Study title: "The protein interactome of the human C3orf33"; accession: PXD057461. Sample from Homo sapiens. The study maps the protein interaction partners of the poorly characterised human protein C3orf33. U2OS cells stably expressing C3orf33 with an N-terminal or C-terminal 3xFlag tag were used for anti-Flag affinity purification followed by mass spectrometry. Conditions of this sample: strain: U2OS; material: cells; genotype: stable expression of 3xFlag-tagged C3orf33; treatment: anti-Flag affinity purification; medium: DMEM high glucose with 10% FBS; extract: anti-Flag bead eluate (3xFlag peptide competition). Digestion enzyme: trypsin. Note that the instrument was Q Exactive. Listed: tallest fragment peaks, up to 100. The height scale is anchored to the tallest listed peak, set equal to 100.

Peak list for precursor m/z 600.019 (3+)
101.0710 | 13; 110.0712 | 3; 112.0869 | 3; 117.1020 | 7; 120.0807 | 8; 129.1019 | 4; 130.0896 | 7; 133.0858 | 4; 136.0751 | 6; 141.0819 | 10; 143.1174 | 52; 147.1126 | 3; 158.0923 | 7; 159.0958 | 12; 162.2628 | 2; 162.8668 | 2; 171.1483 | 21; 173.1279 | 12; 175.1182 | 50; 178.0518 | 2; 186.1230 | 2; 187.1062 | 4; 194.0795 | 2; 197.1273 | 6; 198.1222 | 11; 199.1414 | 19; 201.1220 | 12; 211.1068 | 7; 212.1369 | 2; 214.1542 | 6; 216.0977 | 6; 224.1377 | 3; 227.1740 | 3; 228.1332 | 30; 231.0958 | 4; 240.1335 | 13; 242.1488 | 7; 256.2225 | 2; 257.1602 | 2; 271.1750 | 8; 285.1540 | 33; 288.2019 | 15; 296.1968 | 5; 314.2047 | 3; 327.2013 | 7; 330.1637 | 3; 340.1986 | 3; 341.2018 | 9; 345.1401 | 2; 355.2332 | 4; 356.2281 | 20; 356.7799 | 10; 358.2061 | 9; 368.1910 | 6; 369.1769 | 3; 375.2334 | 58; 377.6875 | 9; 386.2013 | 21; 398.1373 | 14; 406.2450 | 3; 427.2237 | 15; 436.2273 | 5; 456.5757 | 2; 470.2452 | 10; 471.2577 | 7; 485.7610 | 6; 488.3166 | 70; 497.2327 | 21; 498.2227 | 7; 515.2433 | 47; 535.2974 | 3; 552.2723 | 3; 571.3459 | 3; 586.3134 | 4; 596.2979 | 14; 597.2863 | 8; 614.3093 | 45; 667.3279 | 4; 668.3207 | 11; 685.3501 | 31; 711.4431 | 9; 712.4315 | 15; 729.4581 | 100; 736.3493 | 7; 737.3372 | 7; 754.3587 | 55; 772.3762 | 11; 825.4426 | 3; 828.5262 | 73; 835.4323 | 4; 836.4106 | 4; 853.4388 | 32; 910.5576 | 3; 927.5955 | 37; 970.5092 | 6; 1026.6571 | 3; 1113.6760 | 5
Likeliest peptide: (cam)-LNTEVASVVVQLLSIR
Est. probability: 0.50
Runners-up: something else, 0.50
Annotated peaks: 101.0710 is Imm-Q; 112.0869 is Imm-R-NH3; 143.1174 is a1; 158.0923 is y1-NH3; 171.1483 is internal VV-CO; 173.1279 is internal LS-CO; 175.1182 is y1; 187.1062 is internal SV; 199.1414 is internal VV; 201.1220 is internal LS; 214.1542 is internal QL-CO; 216.0977 is internal NT; 227.1740 is internal LL; 228.1332 is internal VQ; 231.0958 is internal TE; 242.1488 is internal QL; 257.1602 is a2; 271.1750 is y2-NH3; 285.1540 is b2; 288.2019 is y2; 296.1968 is internal LLS-H2O; 314.2047 is internal LLS; 327.2013 is internal VVQ; 330.1637 is internal TEV; 345.1401 is internal NTE; 355.2332 is internal QLL; 356.2281 is y6-H2O++; 358.2061 is a3; 368.1910 is b3-H2O; 369.1769 is b3-NH3; 375.2334 is y3; 386.2013 is b3; 488.3166 is y4; 497.2327 is b4-H2O; 515.2433 is b4; 586.3134 is a5; 596.2979 is b5-H2O; 597.2863 is b5-NH3; 614.3093 is b5; 668.3207 is b6-NH3; 685.3501 is b6; 711.4431 is y6-H2O; 712.4315 is y6-NH3; 729.4581 is y6; 772.3762 is b7; 828.5262 is y7; 853.4388 is b8-H2O; 927.5955 is y8; 970.5092 is b9; 1026.6571 is y9